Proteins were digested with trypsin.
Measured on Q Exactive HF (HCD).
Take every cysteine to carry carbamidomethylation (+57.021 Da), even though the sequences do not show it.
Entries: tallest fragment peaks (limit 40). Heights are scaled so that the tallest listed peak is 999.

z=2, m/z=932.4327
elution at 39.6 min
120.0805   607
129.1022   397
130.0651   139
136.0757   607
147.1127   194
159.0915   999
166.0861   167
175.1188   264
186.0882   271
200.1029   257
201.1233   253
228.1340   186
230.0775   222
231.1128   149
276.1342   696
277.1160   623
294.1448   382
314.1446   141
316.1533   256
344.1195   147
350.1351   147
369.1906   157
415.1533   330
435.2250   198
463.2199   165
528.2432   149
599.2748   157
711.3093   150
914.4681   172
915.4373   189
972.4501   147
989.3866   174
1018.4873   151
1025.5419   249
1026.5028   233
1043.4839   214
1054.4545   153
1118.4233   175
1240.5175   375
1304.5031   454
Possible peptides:
- LSWGQTGNQAIDNNAQF (0.90)
PTMs: none
Explained intensity: 41%
Cleavages seen: 5 of 16
Cleavage: one end was not made by the enzyme
Residues the ladder does not order: L1-S2, W3-Q9, I11-A15
Peak identities: [(166.0861, "y1"), (294.1448, "y2"), (201.1233, "b2"), (972.4501, "b9"), (1043.4839, "b10"), (276.1342, "y2-H2O"), (277.1160, "y2-NH3"), (369.1906, "b3-H2O"), (314.1446, "int(NQA)"), (344.1195, "int(DNN)"), (120.0805, "immonium F"), (159.0915, "immonium W")]